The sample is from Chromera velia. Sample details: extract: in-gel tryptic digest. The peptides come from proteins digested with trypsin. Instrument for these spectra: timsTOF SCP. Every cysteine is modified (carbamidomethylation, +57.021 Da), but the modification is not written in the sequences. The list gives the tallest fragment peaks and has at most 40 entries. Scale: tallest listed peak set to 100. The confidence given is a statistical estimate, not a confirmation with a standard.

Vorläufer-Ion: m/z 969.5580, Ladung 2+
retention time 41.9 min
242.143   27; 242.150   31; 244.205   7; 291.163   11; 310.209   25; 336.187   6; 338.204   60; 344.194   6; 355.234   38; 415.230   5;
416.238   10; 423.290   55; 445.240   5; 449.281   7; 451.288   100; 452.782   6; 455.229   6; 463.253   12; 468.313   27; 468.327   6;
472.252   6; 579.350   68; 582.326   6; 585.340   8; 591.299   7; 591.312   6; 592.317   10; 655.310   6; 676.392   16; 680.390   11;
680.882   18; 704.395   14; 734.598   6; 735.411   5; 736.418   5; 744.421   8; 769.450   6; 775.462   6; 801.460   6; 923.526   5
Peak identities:
y3: 291.163
y5: 463.253
y6: 591.312
y7: 704.395
y11(2+): 582.326
y13(2+): 680.390
y14(2+): 744.421
b3: 338.204
b4: 451.288
b5: 579.350
b6: 676.392
b7: 775.462
y4-H2O: 344.194
y5-H2O: 445.240
y14-H2O(2+): 735.411
a3: 310.209
int(LQ): 242.150
int(LLQ): 355.234
Hits:
- (pyro)-QILLQPVFAQLIQTASGK (99%)
Modified residues: cyclisation to pyroglutamate on the N-terminus
Intensity explained: 64%
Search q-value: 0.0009
Order not fixed by the main ion series: Q1-L3, F8-L11, T14-A15, S16-K18